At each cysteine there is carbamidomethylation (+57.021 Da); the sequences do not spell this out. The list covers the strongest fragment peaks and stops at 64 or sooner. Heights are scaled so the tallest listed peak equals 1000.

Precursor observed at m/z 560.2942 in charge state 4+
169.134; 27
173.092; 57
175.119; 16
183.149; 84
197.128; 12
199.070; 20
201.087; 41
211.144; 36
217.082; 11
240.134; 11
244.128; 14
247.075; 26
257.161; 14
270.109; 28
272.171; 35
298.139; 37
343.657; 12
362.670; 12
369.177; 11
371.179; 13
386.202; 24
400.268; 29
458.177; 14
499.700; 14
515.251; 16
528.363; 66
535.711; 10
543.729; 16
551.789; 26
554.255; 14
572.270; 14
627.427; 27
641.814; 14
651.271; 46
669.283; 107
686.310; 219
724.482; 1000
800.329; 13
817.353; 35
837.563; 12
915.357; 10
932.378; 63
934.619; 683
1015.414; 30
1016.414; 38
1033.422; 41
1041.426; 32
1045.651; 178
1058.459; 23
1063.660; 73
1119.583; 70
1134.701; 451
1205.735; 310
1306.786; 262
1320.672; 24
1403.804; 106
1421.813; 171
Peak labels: 175.119 y1, 272.171 y2, 400.268 y3, 528.363 y4, 627.427 y5, 724.482 y6, 837.563 y7, 934.619 y8, 1063.660 y9, 1134.701 y10, 1205.735 y11, 1306.786 y12, 1421.813 y13, 257.161 b2, 386.202 b3, 515.251 b4, 572.270 b5, 686.310 b6, 343.657 b6++, 817.353 b7, 932.378 b8, 1033.422 b9, 1045.651 y9-H2O, 1403.804 y13-H2O, 240.134 b2-NH3, 369.177 b3-NH3, 554.255 b5-H2O, 669.283 b6-NH3, 800.329 b7-NH3, 915.357 b8-NH3, 458.177 b8-NH3++, 1015.414 b9-H2O, 543.729 b10-H2O++, 1119.583 parent++, 169.134 int PV-CO, 173.092 int TA, 183.149 int PI-CO, 197.128 int PV, 199.070 int DT-H2O, 201.087 int AE, 211.144 int PI, 217.082 int DT, 244.128 int TAA, 247.075 int MD, 298.139 int AEP, 1016.414 b9-H2O isotope
Peptide call: KQEEGNMDTAAEPIPVKKPR 0.99
Molecular formula: C95H160N28O32S; Monoisotopic mass: 2237.1474 Da; Error: +0.1 ppm; Share of listed intensity explained: 95%; Protein's organism: Nematostella vectensis; Residues the ladder does not order: K1-Q2

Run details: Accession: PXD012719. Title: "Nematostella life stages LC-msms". Sampled organism(s): Nematostella vectensis. Enzyme used for proteolysis: trypsin. These spectra were measured on Q Exactive. Note that fragments of known charge are reported as if singly charged.